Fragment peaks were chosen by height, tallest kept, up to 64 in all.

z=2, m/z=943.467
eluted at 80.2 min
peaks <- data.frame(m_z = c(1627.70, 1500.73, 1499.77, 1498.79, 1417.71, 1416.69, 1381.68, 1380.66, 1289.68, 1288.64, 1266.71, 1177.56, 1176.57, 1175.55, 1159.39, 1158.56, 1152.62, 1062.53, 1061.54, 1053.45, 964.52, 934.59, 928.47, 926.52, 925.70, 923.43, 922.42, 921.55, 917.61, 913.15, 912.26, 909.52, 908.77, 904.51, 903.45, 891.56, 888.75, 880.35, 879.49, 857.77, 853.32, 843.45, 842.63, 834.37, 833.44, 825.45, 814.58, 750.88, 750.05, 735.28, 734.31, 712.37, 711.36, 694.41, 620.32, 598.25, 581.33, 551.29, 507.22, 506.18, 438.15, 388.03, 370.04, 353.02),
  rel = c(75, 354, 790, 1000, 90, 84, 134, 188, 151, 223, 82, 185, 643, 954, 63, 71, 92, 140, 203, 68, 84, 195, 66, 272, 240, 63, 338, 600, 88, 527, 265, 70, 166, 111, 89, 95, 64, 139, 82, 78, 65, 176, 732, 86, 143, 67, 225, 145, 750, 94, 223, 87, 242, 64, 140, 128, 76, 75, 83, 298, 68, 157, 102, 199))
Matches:
  (cam)-NSEPLINLDVNNPDFK [favoured, 80%]
Measured neutral mass: 1884.919 Da
Labelled peaks: 506.18 -> y4; 620.32 -> y5; 734.31 -> y6; 833.44 -> y7; 1061.54 -> y9; 1175.55 -> y10; 1288.64 -> y11; 1498.79 -> y13; 750.05 -> y13++; 1627.70 -> y14; 814.58 -> y14++; 388.03 -> b3; 598.25 -> b5; 711.36 -> b6; 825.45 -> b7; 1053.45 -> b9; 1152.62 -> b10; 1266.71 -> b11; 1380.66 -> b12; 1158.56 -> y10-NH3; 370.04 -> b3-H2O; 581.33 -> b5-NH3; 694.41 -> b6-NH3; 921.55 -> b8-NH3; 934.59 -> precursor-H2O++; 507.22 -> y4 13C; 712.37 -> b6 13C; 735.28 -> y6 13C; 834.37 -> y7 13C; 922.42 -> b8-NH3 13C; 1062.53 -> y9 13C; 1159.39 -> y10-NH3 13C; 1176.57 -> y10 13C; 1289.68 -> y11 13C; 1381.68 -> b12 13C; 1499.77 -> y13 13C

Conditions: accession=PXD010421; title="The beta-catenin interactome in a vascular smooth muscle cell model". Sample organism: Rattus norvegicus. Sample details: strain: A10 (ATCC CRL-1476); material: aortic vascular smooth muscle cells; medium: high glucose DMEM with 10% fetal bovine serum; treatment: rabbit serum control pull-down; extract: immunoprecipitate eluate. Proteins were proteolysed with trypsin. MS/MS on LTQ Orbitrap Elite, fragmentation by CID. Fragment tolerance: 0.5 m/z.